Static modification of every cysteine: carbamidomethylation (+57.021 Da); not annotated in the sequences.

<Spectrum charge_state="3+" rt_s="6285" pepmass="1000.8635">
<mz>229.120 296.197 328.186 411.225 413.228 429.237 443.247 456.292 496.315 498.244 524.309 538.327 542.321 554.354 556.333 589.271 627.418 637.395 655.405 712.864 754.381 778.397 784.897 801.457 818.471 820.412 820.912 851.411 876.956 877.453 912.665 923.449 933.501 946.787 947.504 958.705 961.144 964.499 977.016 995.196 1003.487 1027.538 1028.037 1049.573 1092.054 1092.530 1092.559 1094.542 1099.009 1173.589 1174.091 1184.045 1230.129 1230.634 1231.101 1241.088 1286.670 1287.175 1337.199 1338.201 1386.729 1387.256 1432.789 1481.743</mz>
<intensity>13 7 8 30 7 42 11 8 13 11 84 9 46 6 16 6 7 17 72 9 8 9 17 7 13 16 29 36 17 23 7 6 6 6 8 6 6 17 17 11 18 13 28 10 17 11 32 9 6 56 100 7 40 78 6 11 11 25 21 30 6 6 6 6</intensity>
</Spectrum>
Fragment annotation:
m/z 1174.091: y21++ isotope
m/z 524.309: b5-H2O
m/z 1230.634: y22++ isotope
m/z 655.405: b6
m/z 1173.589: y21++
m/z 542.321: b5
m/z 429.237: b4
m/z 1230.129: y22++
m/z 851.411: y7
m/z 1092.559: y20++ isotope
m/z 411.225: b4-H2O
m/z 820.912: y15++ isotope
m/z 1028.037: y19++ isotope
m/z 1287.175: y23++ isotope
m/z 877.453: y16++ isotope
m/z 1337.199: y24++
m/z 964.499: y8
m/z 1092.054: y20++
m/z 876.956: y16++
m/z 977.016: y18++
m/z 637.395: b6-H2O
m/z 784.897: y14++
m/z 820.412: y15++
m/z 229.120: b2
m/z 1027.538: y19++
m/z 818.471: b7
m/z 995.196: prec-NH3+++
m/z 1286.670: y23++
m/z 498.244: y4
m/z 712.864: y12++
m/z 947.504: b8
m/z 328.186: b3
m/z 933.501: y17++
m/z 1432.789: b13
m/z 1386.729: y25++
m/z 1481.743: y13
Top hit: DLVTLLYETSLLASGFALELPQQHADR
Reliability: 99%
Elemental formula: C135H214N34O43; Monoisotopic mass: 2999.5604 Da; Share of listed intensity explained: 79%; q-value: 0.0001; Observed mass: 2999.569 Da

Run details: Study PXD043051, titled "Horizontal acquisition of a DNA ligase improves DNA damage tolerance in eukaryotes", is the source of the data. This sample is of Adineta vaga origin. Protease used: trypsin. Recorded on timsTOF Pro.